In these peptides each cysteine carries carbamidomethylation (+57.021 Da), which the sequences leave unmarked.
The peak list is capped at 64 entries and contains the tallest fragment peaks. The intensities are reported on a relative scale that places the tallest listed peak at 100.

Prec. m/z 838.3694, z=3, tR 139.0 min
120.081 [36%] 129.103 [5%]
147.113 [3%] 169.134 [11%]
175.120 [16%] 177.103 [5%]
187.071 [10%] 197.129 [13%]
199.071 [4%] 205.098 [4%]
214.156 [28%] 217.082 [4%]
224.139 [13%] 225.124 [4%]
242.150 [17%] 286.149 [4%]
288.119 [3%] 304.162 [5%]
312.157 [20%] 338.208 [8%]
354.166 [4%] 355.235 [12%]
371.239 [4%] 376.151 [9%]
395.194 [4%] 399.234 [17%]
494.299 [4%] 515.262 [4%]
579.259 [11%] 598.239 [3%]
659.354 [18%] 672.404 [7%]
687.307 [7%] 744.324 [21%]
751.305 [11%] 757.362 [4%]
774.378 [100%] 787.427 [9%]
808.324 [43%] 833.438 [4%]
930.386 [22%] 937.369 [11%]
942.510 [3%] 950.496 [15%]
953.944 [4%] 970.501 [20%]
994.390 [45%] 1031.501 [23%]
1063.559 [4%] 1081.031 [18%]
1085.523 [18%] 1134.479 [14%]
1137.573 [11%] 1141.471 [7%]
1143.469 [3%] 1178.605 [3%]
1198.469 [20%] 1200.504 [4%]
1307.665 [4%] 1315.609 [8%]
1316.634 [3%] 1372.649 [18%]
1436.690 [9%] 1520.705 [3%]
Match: RELPYDPVDTEGFGEGGDM(ox)QER 0.99
Elemental formula: C105H157N29O41S
Monoisotopic mass: 2512.0812 Da
Bonds covered: 15 of 21
Protein: Nitric oxide-associated protein 1 (NOA1, Q8NC60)
Organism: Homo sapiens
Fragment assignments: {"b6": 774.378, "y9": 994.390, "y7": 808.324, "immonium F": 120.081, "y9-CH4SO": 930.386, "y7-CH4SO": 744.324, "b8": 970.501, "internal DPV": 312.157, "y11": 1198.469, "b12": 1372.649, "b9": 1085.523, "b5": 659.354, "b3": 399.234, "y1": 175.120, "y11-CH4SO": 1134.479, "internal PV": 197.129, "y8": 937.369, "y6": 751.305, "internal PV-CO": 169.134, "y4": 579.259, "internal EG": 187.071, "y6^2+": 376.151, "b11": 1315.609, "y10": 1141.471, "y6-CH4SO": 687.307, "y2": 304.162, "internal GF-CO": 177.103, "internal DT": 217.082, "b2": 286.149, "a3": 371.239, "internal DT-H2O": 199.071, "internal GF": 205.098, "b6-NH3": 757.362, "internal TEG": 288.119, "a8": 942.510}

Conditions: The sample is from Homo sapiens. Sample conditions: strain: HEK293T; material: cells; method: Q Exactive, data-dependent MS/MS. The fragmentation method was HCD.